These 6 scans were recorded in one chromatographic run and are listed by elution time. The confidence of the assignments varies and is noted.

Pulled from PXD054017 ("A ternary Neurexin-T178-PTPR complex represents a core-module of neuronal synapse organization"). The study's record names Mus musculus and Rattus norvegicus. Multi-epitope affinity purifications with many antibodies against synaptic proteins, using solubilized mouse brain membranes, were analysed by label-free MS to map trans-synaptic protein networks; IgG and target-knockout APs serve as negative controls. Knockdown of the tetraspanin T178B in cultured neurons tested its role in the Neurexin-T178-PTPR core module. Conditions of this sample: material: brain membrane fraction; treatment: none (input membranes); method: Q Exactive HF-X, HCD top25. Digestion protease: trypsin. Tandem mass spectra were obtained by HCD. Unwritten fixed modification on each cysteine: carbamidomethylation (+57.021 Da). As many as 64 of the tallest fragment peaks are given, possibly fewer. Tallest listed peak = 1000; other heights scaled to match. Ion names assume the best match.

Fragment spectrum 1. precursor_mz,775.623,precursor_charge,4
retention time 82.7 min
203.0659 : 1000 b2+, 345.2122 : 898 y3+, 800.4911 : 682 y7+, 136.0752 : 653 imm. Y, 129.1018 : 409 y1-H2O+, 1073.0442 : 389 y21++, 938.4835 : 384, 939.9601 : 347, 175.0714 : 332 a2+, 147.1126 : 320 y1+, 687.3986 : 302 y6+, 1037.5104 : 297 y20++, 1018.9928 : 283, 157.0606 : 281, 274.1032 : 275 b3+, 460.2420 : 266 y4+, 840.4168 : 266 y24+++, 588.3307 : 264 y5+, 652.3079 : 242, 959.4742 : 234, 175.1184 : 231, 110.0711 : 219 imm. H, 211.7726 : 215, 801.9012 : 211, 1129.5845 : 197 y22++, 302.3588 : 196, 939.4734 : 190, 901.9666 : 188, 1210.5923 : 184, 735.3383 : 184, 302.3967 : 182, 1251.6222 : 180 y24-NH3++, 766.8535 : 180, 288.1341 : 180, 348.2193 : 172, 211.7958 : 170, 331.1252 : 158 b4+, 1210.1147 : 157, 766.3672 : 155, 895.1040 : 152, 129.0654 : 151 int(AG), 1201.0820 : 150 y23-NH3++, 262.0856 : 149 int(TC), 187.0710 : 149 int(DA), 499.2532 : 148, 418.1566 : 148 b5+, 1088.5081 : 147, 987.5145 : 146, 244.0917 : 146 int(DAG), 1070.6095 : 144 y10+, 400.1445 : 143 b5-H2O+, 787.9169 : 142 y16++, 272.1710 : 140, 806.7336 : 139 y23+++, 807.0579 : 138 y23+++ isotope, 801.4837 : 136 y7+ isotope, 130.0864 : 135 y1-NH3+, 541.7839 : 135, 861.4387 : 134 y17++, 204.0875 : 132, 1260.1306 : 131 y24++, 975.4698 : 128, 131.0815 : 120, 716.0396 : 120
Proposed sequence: SDAGSYTCIATNHFGTASSTGNVIVKDPTK (confidence 0.99)
Explained intensity: 61%
From protein: Contactin-4 (Cntn4, Q69Z26)

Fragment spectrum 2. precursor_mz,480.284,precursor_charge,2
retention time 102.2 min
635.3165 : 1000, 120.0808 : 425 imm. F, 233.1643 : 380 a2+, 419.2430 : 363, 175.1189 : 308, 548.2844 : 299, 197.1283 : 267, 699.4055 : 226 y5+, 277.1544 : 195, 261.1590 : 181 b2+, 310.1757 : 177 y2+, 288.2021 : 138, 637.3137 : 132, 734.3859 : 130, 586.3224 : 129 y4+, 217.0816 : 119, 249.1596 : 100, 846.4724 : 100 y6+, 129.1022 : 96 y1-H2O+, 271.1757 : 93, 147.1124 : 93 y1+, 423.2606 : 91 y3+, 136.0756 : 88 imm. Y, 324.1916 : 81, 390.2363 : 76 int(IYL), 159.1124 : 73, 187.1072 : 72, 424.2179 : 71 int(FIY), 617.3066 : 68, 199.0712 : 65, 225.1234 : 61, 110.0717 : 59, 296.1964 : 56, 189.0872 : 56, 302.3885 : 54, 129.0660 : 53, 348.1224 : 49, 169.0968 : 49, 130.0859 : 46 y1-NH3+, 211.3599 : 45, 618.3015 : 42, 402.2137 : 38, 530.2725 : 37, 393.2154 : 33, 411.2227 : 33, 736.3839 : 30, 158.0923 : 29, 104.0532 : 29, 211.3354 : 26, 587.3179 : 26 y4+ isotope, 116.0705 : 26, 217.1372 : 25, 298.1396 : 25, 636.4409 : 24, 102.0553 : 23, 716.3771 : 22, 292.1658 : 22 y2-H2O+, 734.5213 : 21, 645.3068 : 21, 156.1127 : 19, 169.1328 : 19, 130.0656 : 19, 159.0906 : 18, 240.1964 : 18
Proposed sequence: LFIYLYK (confidence 0.95)
Explained intensity: 33%

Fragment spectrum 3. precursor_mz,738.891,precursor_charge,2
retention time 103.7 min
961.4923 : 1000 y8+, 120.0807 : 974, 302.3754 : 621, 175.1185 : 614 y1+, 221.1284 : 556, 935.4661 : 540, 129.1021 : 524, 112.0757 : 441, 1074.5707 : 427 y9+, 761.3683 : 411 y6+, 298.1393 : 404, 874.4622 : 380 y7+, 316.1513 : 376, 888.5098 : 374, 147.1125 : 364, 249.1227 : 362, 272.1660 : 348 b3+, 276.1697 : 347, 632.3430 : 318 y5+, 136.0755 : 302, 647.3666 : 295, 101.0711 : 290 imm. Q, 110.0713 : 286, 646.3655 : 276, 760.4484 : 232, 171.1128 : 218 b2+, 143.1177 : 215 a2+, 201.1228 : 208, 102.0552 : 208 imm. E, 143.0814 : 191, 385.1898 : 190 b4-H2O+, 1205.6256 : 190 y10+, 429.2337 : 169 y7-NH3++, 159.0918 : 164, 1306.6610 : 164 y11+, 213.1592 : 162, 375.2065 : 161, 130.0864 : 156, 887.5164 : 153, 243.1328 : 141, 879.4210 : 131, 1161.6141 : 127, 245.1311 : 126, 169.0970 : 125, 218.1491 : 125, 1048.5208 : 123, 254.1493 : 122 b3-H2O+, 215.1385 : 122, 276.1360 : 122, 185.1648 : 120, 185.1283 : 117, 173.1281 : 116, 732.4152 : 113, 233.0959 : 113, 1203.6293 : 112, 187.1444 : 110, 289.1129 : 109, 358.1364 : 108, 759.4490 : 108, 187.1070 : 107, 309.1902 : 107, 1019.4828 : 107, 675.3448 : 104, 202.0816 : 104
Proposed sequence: VATMLSLESELQR (confidence 0.98)
Explained intensity: 32%

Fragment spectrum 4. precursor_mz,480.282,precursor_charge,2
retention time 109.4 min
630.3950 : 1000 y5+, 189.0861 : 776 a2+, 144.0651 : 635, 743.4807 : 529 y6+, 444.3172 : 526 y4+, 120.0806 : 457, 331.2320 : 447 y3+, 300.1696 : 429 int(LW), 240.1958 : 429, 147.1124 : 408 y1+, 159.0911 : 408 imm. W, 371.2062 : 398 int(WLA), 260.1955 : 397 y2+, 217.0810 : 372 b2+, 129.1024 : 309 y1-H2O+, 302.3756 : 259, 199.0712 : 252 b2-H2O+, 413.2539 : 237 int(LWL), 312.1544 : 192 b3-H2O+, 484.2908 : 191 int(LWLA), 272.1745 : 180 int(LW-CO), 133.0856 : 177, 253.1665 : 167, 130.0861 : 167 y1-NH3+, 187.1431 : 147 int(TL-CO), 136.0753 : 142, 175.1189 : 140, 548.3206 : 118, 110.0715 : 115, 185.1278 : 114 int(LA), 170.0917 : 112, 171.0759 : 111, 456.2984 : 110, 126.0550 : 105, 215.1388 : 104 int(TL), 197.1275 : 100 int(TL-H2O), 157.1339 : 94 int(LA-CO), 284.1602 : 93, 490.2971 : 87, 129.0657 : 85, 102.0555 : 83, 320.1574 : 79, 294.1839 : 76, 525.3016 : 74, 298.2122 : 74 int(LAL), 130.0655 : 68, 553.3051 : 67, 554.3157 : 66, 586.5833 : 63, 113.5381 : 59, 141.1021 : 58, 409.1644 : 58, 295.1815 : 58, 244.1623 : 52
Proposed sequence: DTLWLALK (confidence 0.98)
Explained intensity: 65%

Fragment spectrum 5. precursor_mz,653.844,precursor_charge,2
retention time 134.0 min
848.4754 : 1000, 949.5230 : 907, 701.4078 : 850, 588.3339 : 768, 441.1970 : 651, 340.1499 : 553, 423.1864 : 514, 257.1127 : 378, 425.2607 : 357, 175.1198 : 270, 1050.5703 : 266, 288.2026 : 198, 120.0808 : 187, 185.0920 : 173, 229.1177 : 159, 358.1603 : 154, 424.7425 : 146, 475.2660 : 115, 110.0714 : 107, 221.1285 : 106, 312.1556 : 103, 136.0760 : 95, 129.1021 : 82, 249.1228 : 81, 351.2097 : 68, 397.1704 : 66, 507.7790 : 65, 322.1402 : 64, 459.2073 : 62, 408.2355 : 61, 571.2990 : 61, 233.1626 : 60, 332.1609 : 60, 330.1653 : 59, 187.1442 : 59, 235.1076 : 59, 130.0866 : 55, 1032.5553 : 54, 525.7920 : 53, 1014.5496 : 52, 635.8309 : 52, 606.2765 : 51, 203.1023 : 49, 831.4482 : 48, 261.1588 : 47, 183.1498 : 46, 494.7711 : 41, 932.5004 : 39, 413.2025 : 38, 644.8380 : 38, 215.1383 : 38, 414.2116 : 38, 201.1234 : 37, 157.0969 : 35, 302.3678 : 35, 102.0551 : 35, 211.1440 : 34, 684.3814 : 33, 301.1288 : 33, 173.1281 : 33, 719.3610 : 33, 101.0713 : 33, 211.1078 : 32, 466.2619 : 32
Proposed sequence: no reliable match

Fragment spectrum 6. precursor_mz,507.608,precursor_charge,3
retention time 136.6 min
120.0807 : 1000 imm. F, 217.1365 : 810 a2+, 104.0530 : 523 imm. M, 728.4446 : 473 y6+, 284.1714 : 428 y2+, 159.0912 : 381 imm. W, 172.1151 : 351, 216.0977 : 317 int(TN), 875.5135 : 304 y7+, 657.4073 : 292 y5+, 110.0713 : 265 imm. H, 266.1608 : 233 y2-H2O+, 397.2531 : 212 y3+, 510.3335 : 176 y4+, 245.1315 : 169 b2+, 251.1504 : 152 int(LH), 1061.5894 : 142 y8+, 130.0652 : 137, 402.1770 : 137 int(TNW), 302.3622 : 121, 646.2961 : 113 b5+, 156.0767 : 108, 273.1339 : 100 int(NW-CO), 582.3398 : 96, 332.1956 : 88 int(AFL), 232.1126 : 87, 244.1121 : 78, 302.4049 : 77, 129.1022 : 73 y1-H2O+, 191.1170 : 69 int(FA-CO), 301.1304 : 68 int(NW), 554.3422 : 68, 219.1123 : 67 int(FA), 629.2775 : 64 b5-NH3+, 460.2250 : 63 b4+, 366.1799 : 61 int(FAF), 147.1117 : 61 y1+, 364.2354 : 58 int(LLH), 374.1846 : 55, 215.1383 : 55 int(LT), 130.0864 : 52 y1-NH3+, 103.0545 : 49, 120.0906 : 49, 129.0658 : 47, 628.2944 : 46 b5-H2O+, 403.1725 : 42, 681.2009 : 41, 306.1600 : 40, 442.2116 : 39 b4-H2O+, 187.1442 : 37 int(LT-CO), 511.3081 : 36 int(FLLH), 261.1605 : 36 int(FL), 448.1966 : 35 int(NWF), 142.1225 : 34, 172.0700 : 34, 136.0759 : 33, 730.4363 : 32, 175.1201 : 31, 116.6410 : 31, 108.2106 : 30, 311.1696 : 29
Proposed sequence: MLTNWFAFLLHK (confidence 0.99)
Explained intensity: 81%